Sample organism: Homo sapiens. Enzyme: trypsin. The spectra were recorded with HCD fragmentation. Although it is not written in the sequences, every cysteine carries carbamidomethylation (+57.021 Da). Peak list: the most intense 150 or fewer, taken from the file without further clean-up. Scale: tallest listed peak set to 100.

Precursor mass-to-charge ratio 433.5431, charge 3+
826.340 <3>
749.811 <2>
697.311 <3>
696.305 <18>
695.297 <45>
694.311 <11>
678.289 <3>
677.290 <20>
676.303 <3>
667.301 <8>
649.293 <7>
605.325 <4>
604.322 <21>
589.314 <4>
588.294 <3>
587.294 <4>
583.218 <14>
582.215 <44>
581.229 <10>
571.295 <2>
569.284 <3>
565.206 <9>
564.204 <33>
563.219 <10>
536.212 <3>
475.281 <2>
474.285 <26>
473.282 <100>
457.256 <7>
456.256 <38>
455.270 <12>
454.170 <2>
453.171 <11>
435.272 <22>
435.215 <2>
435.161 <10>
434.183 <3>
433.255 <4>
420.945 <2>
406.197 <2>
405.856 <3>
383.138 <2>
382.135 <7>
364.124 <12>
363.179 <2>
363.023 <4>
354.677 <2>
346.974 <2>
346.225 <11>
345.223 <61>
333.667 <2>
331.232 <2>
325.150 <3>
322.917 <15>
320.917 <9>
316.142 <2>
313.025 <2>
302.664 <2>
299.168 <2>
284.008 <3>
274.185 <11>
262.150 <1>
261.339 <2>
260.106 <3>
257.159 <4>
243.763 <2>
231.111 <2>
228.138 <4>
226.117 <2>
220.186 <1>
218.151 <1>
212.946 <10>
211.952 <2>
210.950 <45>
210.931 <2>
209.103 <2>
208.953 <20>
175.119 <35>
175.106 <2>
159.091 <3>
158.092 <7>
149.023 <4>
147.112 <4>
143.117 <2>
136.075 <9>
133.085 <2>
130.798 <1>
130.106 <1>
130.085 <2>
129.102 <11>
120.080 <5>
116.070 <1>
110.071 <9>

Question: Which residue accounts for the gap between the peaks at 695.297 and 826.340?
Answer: Here the gap is 131.043, a match for methionine (M) with its residue mass of 131.040.

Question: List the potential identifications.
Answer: EN[Deamidated]HAEIMQAVR (almost certain, 99%)

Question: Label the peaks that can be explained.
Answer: 175.119 y1; 274.185 y2; 345.223 y3; 473.282 y4; 604.322 y5; 302.664 y5^2+; 382.135 b3; 453.171 b4; 582.215 b5; 695.297 b6; 826.340 b7; 158.092 y1-NH3; 257.159 y2-NH3; 455.270 y4-H2O; 456.256 y4-NH3; 587.294 y5-NH3; 364.124 b3-H2O; 435.161 b4-H2O; 564.204 b5-H2O; 677.290 b6-H2O; 667.301 a6; 209.103 int(HA); 260.106 int(MQ); 299.168 int(QAV); 110.071 H immonium; 346.225 y3 isotope; 383.138 b3 isotope; 454.170 b4 isotope; 457.256 y4-NH3 isotope; 474.285 y4 isotope; 565.206 b5-H2O isotope; 583.218 b5 isotope; 588.294 y5-NH3 isotope; 605.325 y5 isotope; 678.289 b6-H2O isotope; 696.305 b6 isotope; 697.311 b6 2nd isotope